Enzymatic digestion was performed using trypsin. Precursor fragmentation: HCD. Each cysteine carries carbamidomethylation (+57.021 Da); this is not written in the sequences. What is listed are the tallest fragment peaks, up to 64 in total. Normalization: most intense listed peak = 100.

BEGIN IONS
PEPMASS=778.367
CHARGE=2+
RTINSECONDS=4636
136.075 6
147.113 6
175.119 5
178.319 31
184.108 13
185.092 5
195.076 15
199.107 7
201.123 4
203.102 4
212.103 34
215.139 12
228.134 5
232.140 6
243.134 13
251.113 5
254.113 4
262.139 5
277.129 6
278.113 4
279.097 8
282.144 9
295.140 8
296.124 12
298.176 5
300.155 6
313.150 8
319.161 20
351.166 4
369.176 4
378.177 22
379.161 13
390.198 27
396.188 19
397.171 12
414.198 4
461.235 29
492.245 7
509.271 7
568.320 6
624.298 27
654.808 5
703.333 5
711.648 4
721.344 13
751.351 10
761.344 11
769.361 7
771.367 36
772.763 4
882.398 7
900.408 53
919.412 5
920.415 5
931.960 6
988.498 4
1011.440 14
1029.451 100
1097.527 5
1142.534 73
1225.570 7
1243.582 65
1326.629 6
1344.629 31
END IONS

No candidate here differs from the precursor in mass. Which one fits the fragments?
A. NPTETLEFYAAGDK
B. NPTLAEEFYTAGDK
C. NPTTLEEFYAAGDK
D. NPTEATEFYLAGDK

Choice C (NPTTLEEFYAAGDK). Matched b and y ions: 13 for A, 9 for B, 16 for C and 9 for D.

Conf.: 99%
Peak labels: 136.075 -> Imm-Y, 147.113 -> y1, 184.108 -> a2, 185.092 -> int(TT-H2O), 195.076 -> b2-NH3, 199.107 -> int(PT), 203.102 -> int(TT), 212.103 -> b2, 215.139 -> int(TL), 243.134 -> int(LE), 262.139 -> y2, 282.144 -> int(PTT-H2O), 295.140 -> b3-H2O, 296.124 -> b3-NH3, 300.155 -> int(PTT), 313.150 -> b3, 319.161 -> y3, 390.198 -> y4, 396.188 -> b4-H2O, 397.171 -> b4-NH3, 414.198 -> b4, 461.235 -> y5, 509.271 -> b5-H2O, 624.298 -> y6, 721.344 -> y13^2, 769.361 -> parent-H2O^2, 771.367 -> y7, 882.398 -> y8-H2O, 900.408 -> y8, 1011.440 -> y9-H2O, 1029.451 -> y9, 1142.534 -> y10, 1225.570 -> y11-H2O, 1243.582 -> y11, 1326.629 -> y12-H2O, 1344.629 -> y12